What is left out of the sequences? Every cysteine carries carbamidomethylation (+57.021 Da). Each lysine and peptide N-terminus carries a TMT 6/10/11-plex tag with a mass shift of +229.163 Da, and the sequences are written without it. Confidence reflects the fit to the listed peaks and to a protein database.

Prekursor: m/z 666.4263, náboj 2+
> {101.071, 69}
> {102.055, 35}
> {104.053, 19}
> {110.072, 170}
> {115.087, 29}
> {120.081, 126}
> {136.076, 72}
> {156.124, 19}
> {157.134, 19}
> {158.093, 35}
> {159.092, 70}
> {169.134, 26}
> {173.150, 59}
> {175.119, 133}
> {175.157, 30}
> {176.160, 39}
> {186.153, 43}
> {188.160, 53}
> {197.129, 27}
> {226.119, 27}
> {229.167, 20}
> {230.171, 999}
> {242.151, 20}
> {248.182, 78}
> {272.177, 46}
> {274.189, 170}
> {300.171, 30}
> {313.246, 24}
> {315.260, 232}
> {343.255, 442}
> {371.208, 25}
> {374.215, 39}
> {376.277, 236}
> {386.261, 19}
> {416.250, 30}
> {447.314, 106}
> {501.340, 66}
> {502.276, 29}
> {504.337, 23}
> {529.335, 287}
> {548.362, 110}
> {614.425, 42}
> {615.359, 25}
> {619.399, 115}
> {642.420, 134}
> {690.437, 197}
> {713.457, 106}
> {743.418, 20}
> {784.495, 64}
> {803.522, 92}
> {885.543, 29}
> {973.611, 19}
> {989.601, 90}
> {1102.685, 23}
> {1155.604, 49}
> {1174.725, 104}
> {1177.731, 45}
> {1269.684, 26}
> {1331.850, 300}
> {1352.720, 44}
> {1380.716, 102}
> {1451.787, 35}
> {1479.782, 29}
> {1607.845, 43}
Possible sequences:
1. LWIAATAK (99%)
PTMs: only the fixed ones
Calculated monoisotopic mass: 1330.8379 Da
Precursor mass error: +0.1 ppm
Backbone bonds with an ion: 7 of 7
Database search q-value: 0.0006
Source protein: Activating signal cointegrator 1 (TRIP4, Q15650)
Residues: 467-474
Organism: Homo sapiens
Observed mass: 1330.838 Da
Order taken from the database: none
Interpreted peaks: 230.171 = tag ion; 343.255 = b1; 1331.850 = p; 529.335 = b2; 376.277 = y1; 315.260 = a1; 690.437 = y5; 642.420 = b3; 619.399 = y4; 548.362 = y3; 447.314 = y2; 713.457 = b4; 803.522 = y6; 989.601 = y7; 159.092 = W immonium; 501.340 = a2; 784.495 = b5; 272.177 = WI-CO internal; 614.425 = a3; 300.171 = WI internal; 885.543 = b6; 371.208 = WIA internal

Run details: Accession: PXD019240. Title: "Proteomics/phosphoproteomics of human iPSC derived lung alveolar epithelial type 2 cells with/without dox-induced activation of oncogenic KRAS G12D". The sample originates from Homo sapiens. Conditions of this sample: strain: iPSC line with NKX2-1 GFP and SFTPC tdTomato reporters; material: iPSC-derived alveolar epithelial type 2 cells; genotype: doxycycline-inducible KRAS G12D in AAVS1; extract: whole proteome; tmt mix: doxycycline vs vehicle. Digestion: trypsin. Recorded on Q Exactive HF-X. Fragment m/z values are singly charged equivalents where a charge could be assigned, and as recorded otherwise.